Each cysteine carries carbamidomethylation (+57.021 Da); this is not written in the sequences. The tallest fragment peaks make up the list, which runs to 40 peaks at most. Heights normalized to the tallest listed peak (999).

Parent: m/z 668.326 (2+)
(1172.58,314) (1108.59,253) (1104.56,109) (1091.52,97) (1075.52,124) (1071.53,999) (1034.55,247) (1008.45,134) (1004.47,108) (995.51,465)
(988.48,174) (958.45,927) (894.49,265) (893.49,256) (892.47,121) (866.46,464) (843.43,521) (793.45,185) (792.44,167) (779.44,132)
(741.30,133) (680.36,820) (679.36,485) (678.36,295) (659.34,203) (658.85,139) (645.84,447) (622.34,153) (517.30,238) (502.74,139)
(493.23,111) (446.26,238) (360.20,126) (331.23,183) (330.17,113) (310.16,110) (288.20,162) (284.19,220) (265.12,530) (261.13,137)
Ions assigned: 1071.53 is y9, 958.45 is y8, 680.36 is y6, 265.12 is b2, 843.43 is y7, 1172.58 is y10, 446.26 is y4, 517.30 is y5, 331.23 is y3, 360.20 is b3-H2O, 330.17 is internal-TLD, 493.23 is b4
Candidate: YTLDYYADLAK
P(correct): 99%
Competing matches: none found
PTMs: none; Share of listed intensity explained: 46%; Cleavages seen: 8 of 10

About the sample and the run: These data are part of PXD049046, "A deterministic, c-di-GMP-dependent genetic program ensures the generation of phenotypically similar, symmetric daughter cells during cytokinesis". Material from Myxococcus xanthus was analysed. Experimental condition: material: cells; treatment: biotin 100 µM and cephalexin 35 µg/ml; time: 4 h; medium: 1% CTT liquid medium; extract: streptavidin enrichment of biotinylated proteins, on-bead tryptic digest. Proteins were cut into peptides with trypsin. Spectra were acquired by HCD fragmentation; the instrument was Orbitrap Exploris 480.